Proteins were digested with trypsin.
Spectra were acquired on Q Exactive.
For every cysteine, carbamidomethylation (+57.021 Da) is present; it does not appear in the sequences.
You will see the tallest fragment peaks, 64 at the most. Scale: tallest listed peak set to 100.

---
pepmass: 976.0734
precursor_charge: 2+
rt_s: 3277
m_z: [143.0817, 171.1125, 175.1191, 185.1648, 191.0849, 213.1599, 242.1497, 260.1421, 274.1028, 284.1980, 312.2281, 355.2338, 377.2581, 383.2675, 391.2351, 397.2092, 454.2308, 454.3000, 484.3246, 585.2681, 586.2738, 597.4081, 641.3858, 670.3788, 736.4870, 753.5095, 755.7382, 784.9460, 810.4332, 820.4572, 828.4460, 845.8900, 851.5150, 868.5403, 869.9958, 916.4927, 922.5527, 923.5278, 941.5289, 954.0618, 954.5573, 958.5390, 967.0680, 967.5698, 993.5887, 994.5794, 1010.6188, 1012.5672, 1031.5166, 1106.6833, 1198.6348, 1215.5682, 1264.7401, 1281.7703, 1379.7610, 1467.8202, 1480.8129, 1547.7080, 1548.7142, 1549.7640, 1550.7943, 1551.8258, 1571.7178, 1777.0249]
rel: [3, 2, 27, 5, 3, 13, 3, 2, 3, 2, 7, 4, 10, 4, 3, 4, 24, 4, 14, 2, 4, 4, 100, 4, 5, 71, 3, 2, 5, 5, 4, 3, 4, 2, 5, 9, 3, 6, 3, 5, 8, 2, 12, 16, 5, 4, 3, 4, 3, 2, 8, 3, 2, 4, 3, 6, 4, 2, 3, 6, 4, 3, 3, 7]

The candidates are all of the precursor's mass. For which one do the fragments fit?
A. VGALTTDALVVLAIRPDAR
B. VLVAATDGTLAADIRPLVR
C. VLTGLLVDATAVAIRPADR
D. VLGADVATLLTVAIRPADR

Candidate B: VLVAATDGTLAADIRPLVR. Per candidate, the matched b and y ions number 4 for A, 21 for B, 7 for C and 4 for D.

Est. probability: 0.99
Peak annotations:
mz,ion
175.1191,y1
484.3246,y4
753.5095,y6
868.5403,y7
1010.6188,y9
1281.7703,y12
641.3858,y12²⁺
784.9460,y15²⁺
820.4572,y16²⁺
869.9958,y17²⁺
213.1599,b2
312.2281,b3
383.2675,b4
454.3000,b5
670.3788,b7
828.4460,b9
941.5289,b10
1012.5672,b11
1198.6348,b13
1467.8202,b15
1777.0249,b18
736.4870,y6-NH3
851.5150,y7-NH3
922.5527,y8-NH3
993.5887,y9-NH3
1264.7401,y12-NH3
1379.7610,y13-NH3
1480.8129,y14-NH3
810.4332,b9-H2O
923.5278,b10-H2O
185.1648,a2
967.0680,p-H2O²⁺
143.0817,AA internal
171.1125,VA internal
242.1497,VAA internal
274.1028,TDG internal
284.1980,LVA internal
355.2338,LVAA internal
967.5698,p-H2O²⁺ 13C
994.5794,y9-NH3 13C